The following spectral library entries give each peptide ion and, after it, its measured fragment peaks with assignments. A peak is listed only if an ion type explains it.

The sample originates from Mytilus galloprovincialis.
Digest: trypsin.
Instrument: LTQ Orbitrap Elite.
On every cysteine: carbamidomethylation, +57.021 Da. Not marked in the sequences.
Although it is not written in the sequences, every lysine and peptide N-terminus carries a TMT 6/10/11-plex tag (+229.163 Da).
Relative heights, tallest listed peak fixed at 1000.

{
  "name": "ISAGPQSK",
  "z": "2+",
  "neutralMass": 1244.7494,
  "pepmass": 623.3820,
  "moz": [230.170,283.140,315.260,343.255,376.276,402.291,412.275,430.287,463.308,473.329,501.323,558.345,591.366,688.420,745.440,755.462,783.456,816.477,842.492,870.486,885.504,886.482,903.511,1245.758],
  "ab": [1000,19,289,257,131,33,15,212,179,104,160,199,38,243,367,33,107,175,24,33,35,23,576,371],
  "ann": ["whole tag","internal GPQ","a1","b1","y1","a2","b2-H2O","b2","y2","a3","b3","b4","y3","y4","y5","a6","b6","y6","a7","b7","y7-H2O","y7-NH3","y7","precursor"]
}
How sure: confident

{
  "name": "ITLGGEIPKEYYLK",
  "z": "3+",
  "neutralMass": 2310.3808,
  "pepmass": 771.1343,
  "moz": [136.076,230.170,315.259,329.181,343.254,376.275,444.301,489.359,557.386,614.408,652.423,671.427,747.423,800.469,815.482,885.556,910.488,913.554,944.528,1398.843],
  "ab": [120,1000,198,40,272,245,115,121,53,69,96,64,48,501,166,93,81,258,96,210],
  "ann": ["Imm-Y","whole tag","a1","internal TLGG","b1","y1","b2","y2","b3","b4","y3","b5","internal PKEY","b6","y4","a7","internal PKEYY","b7","y5","y7"]
}
How sure: confident

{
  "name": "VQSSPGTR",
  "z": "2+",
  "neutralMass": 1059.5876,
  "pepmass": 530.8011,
  "moz": [101.071,112.087,158.092,175.119,230.170,238.119,256.129,259.140,301.244,316.162,329.239,413.215,430.241,457.297,500.247,516.333,517.275,526.320,544.329,603.366,604.305,613.351,631.363,714.356,715.339,732.365,785.436,886.475,1060.594],
  "ab": [63,72,167,443,1000,43,84,102,269,63,228,683,238,279,71,72,70,121,447,285,184,112,683,52,115,505,356,52,193],
  "ann": ["Imm-Q","Imm-R-NH3","y1-NH3","y1","whole tag","internal PGT-H2O","internal PGT","y5^2","a1","y3-NH3","b1","y4-NH3","y4","b2","y5-NH3","a3","y5","b3-H2O","b3","a4","y6","b4-H2O","b4","y7-H2O","y7-NH3","y7","b6","b7","precursor"]
}
How sure: confident

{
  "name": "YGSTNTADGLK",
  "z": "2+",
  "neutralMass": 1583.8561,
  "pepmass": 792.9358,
  "moz": [230.170,365.238,376.275,393.234,450.254,489.360,537.286,546.381,610.335,638.335,724.381,732.443,752.376,825.427,833.485,853.424,1039.492,1096.507,1209.591],
  "ab": [1000,204,395,190,221,72,171,789,75,128,90,154,171,216,115,245,593,309,185],
  "ann": ["whole tag","a1","y1","b1","b2","y2","b3","y3","a4","b4","a5","y5","b5","a6","y6","b6","b8","b9","b10"]
}
How sure: confident